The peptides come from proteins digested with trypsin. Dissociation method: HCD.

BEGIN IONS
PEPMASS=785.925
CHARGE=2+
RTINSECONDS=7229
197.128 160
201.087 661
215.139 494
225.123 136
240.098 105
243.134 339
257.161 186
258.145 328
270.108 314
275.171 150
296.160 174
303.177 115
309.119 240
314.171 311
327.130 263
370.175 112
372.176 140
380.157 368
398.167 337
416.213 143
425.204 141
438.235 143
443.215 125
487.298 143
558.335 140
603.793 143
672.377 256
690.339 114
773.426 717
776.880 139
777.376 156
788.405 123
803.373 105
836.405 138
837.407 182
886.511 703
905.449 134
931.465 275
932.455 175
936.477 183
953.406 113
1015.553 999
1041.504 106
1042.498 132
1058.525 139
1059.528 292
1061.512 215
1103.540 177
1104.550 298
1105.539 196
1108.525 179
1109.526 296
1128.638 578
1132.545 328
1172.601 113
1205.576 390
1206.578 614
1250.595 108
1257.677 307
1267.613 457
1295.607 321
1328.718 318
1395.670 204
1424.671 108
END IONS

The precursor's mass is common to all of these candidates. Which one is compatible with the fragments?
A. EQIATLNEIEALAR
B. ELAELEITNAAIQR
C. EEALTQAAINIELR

Candidate B. Series b and y, matched ions: 0 for A, 13 for B and 3 for C.

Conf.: very strong
Fragment annotation: 215.139 [a2], 225.123 [b2-H2O], 243.134 [b2], 296.160 [b3-H2O], 303.177 [y2], 314.171 [b3], 372.176 [internal ELE], 425.204 [b4-H2O], 443.215 [b4], 487.298 [y4], 558.335 [y5], 672.377 [y6], 773.426 [y7], 886.511 [y8], 1015.553 [y9], 1128.638 [y10], 1257.677 [y11], 1328.718 [y12]